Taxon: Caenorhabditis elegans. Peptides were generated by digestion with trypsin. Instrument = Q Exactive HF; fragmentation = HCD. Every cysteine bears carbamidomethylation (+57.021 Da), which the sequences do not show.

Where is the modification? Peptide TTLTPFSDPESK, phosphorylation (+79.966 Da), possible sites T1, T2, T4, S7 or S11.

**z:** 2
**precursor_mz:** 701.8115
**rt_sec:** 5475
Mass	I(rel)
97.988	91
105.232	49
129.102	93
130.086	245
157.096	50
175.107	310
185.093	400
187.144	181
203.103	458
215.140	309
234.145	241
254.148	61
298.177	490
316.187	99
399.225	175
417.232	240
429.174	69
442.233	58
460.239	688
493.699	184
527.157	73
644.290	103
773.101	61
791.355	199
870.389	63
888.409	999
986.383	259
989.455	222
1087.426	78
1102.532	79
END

Supporting ion data: b4 at 417.232, y8^2+ at 493.699 and y8 at 986.383. Fit: S7, not T4. Ion evidence (y2 at 234.145 and y4 at 460.239) fits S7, not S11. b2 at 203.103, b4 at 417.232 and y8 at 986.383 can be matched with the modification on S7, but not with it on T2. The position is S7, as in TTLTPFS(+79.97)DPESK.

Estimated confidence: 0.99
Fragment matches: y2 +SK = 234.145, y4 +PE = 460.239, y8 = 986.383, y8^2+ = 493.699, y9 +T = 1087.426, b2 +TT = 203.103, b3 +L = 316.187, b4 +T = 417.232, y1-H2O = 129.102, y1-NH3 = 130.086, y4-H2O = 442.233, y6-H3PO4 = 644.290, y7-H3PO4 = 791.355, y8-H3PO4 = 888.409, y9-H3PO4 = 989.455, y10-H3PO4 = 1102.532, b2-H2O = 185.093, b3-H2O = 298.177, b4-H2O = 399.225, a2 = 175.107, int. TL-CO = 187.144, int. TL = 215.140, int. PFS(+79.97)D = 527.157